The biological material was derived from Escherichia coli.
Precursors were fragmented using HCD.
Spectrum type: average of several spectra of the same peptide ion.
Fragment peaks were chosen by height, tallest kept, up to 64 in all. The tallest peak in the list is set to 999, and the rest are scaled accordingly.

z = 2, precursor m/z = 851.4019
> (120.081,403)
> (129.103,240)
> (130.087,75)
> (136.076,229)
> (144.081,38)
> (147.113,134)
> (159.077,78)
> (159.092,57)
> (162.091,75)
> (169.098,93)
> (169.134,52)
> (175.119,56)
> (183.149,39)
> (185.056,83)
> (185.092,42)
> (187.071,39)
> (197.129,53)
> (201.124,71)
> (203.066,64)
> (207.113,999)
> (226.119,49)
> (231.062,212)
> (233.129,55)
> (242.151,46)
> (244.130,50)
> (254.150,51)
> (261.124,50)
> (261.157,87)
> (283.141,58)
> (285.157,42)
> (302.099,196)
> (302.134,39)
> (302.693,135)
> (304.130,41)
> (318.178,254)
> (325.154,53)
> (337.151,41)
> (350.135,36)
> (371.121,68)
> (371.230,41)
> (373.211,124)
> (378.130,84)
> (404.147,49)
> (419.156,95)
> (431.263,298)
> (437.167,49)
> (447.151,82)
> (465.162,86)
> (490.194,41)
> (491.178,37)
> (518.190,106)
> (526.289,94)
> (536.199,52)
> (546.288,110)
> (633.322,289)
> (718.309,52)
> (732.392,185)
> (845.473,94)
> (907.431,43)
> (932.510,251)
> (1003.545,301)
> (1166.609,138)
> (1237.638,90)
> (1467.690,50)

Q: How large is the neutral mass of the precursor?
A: 1700.789 Da, from (m/z − 1.00728) × 2.

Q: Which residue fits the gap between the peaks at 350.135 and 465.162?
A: The step is 115.027; aspartate (D) has residue mass 115.027 and matches it.

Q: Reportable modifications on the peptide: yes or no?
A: Yes: deamidation on N3.

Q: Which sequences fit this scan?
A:
  SFN[Deamidated]DAYASLVSDIGNK - 99%

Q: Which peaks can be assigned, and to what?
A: a2 at 207.113; Imm-F at 120.081; y10 at 1003.545; y4 at 431.263; y6 at 633.322; y3 at 318.178; y9 at 932.510; y1-H2O at 129.103; Imm-Y at 136.076; internal N[Deamidated]D at 231.062; internal N[Deamidated]DA at 302.099; y7 at 732.392; y11 at 1166.609; y1 at 147.113; y5 at 546.288; b5-H2O at 518.190; y8 at 845.473; y12 at 1237.638; y2 at 261.157; b4 at 465.162; internal FN[Deamidated]D at 378.130; internal SD-H2O at 185.056; b4-H2O at 447.151; internal AS at 159.077; y1-NH3 at 130.087; internal SL at 201.124; internal SD at 203.066; b5 at 536.199; y2-NH3 at 244.130; y14 at 1467.690; a4 at 437.167; internal IGN at 285.157; internal ASLV at 371.230; internal DA at 187.071; internal VSD at 302.134; b3 at 350.135

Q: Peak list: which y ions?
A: y1, y2, y3, y4, y5, y6, y7, y8, y9, y10, y11, y12 and y14.